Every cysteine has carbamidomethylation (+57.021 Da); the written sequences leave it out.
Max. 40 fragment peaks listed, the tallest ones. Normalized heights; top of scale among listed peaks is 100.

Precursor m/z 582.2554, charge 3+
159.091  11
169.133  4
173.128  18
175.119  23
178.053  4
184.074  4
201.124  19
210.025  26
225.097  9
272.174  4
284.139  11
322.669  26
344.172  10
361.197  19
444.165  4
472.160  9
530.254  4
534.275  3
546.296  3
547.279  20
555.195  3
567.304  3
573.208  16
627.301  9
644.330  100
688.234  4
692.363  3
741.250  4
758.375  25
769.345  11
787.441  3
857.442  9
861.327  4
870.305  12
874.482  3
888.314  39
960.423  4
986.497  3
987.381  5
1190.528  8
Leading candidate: SCSHTN(deam)AEVNPWWR
How sure: 99%
Chemical formula: C75H105N23O24S
Calculated monoisotopic mass: 1743.7424 Da
Precursor mass error: +1.2 ppm
Intensity explained: 74%
Backbone bonds with an ion: 9 of 13
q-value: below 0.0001
Peak identities: imm(W) 159.091, y(1) 175.119, internal SH 225.097, internal PW 284.139, y(4) 2+ 322.669, y(2)-NH3 344.172, y(2) 361.197, a(4) 444.165, b(4) 472.160, y(3)-NH3 530.254, y(3) 547.279, b(5)-H2O 555.195, b(5) 573.208, y(4)-NH3 627.301, y(4) 644.330, b(6) 688.234, y(5) 758.375, y(6) 857.442, b(8)-H2O 870.305, b(8) 888.314, b(9) 987.381

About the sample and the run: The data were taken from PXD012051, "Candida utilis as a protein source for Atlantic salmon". The biological source of the sample is Salmo salar. Enzyme: trypsin. Run on Q Exactive.